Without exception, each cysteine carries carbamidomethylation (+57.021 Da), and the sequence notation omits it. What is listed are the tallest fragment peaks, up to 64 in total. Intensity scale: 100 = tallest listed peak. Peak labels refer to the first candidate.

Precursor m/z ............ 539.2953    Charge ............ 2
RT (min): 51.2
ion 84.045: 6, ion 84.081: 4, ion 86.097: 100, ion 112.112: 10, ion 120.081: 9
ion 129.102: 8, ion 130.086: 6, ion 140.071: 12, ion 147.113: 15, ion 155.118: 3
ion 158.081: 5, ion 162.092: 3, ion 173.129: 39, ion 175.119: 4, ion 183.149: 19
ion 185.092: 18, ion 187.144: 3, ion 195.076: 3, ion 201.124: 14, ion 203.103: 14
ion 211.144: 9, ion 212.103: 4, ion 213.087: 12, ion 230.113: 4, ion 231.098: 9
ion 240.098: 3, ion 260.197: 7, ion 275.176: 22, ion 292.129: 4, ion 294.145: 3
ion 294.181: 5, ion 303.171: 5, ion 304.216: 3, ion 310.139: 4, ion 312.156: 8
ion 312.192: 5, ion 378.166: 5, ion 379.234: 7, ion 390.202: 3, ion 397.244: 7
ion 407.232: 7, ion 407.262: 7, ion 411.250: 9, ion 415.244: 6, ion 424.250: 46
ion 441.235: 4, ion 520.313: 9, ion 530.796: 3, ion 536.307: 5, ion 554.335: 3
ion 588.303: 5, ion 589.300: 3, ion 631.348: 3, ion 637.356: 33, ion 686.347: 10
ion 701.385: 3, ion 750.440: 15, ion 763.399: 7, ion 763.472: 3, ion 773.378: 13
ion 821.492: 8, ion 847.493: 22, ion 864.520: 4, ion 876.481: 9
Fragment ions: y1 147.11; y2 260.20; y3 407.26; y4 536.31; y5 637.36; y6 750.44; y7 847.49; y7^2 424.25; b2 231.10; b4 441.24; y1-H2O 129.10; y1-NH3 130.09; y7-H2O^2 415.24; b2-H2O 213.09; b3-H2O 310.14; a2 203.10; internal-PL-CO 183.15; internal-PL 211.14; internal-TPL-H2O 294.18; internal-TPL 312.19; internal-TEF 378.17; internal-EFL 390.20; internal-PLTEF 588.30; internal-PLTEFL 701.39; immonium E-H2O 84.05; immonium K-NH3 84.08; immonium L/I 86.10; immonium F 120.08
Proposed peptide: ETPLTEFLK
Match confidence: 0.99
PTMs: none
Formula: C50H80N10O16
Error: +0.6 ppm
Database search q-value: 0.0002
Taxon: Synechocystis sp.
Observed mass: 1076.576 Da

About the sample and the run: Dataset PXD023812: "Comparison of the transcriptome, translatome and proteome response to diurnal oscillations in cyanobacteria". Species sampled: Synechocystis sp. PCC 6803 substr. GT-I. Digestion: trypsin. Instrument = Q Exactive HF; fragmentation = HCD.